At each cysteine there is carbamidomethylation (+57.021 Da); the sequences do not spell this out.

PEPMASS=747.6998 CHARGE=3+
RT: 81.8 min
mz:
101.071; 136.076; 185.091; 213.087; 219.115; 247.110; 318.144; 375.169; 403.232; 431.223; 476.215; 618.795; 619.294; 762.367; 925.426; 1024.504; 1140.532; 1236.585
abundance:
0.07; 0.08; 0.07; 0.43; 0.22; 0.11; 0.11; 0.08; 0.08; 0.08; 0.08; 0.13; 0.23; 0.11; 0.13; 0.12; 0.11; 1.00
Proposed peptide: M[+15.9949]VQTPYGIVPDVYEK[+114.0429]ESR, probability 90%
Chemical formula: C98H153N25O33S; Mass error: -0.3 ppm; Intensity explained: 85%; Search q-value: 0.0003; Protein: Dual specificity protein phosphatase 14 (DUSP14, O95147); Protein positions: 173-190; Taxon: Homo sapiens; Residues whose order the peaks leave open: M1-V2, P5-V9, P10-D11, E14-R18
Annotation: 101.07 Q immonium, 136.08 Y immonium, 185.09 int. PD-CO, 213.09 int. PD, 219.12 a2, 247.11 b2, 318.14 int. PYG, 375.17 b3, 476.22 b4, 618.80 y9++, 762.37 y5, 925.43 y6, 1024.50 y7, 1236.59 y9

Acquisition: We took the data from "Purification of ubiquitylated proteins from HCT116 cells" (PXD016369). Sample source (organism): Homo sapiens. The enzyme used for digestion was trypsin. Instrument = Q Exactive.